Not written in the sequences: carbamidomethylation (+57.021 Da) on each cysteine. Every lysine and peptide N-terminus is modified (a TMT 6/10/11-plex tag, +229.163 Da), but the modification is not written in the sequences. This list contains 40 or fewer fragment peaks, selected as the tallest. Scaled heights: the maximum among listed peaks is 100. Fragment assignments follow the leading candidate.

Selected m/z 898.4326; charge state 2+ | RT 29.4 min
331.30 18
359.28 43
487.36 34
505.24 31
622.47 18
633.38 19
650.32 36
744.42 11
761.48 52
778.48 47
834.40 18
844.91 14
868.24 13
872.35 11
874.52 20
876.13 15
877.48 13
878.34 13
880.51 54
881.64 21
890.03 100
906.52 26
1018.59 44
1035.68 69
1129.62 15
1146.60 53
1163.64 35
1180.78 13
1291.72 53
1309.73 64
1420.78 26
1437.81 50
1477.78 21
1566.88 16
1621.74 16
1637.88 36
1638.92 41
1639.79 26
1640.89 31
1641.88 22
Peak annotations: 1035.68 -> b6, 1309.73 -> y10, 1146.60 -> y9, 1291.72 -> b8, 761.48 -> y6, 1437.81 -> y11, 778.48 -> b4, 1018.59 -> y8, 359.28 -> b1, 650.32 -> b3, 1163.64 -> b7, 487.36 -> b2, 505.24 -> y4, 1420.78 -> y11-NH3, 906.52 -> b5, 1477.78 -> b9, 633.38 -> y5 or b3-NH3, 331.30 -> a1, 622.47 -> a3, 1621.74 -> b11, 1129.62 -> y9-NH3, 744.42 -> y6-NH3
Call: EQYQQQ(deam)QQWGSR, 98%
Elemental formula: C74[13C]4H115N22[15N]O26
Theoretical neutral mass: 1794.8488 Da
Protein's organism: Homo sapiens
Precursor neutral mass: 1794.851 Da
Order not shown by the fragments: G10-S11

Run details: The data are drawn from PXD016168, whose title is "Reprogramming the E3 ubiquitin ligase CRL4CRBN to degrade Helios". Origin (species): Homo sapiens. The sample: run type: fraction series; strain: Jurkat; material: cells; health: T-cell acute lymphoblastic leukemia cell line; time: 4 hours; tmt channels: vehicle (DMSO) x3, ALV1 1 µM, ALV2 1 µM; fraction: 13. The digesting enzyme was trypsin. The mass spectrometer used was Orbitrap Fusion Lumos, with CID as the fragmentation method. Fragments were measured at unit resolution, so match them within 0.5 m/z.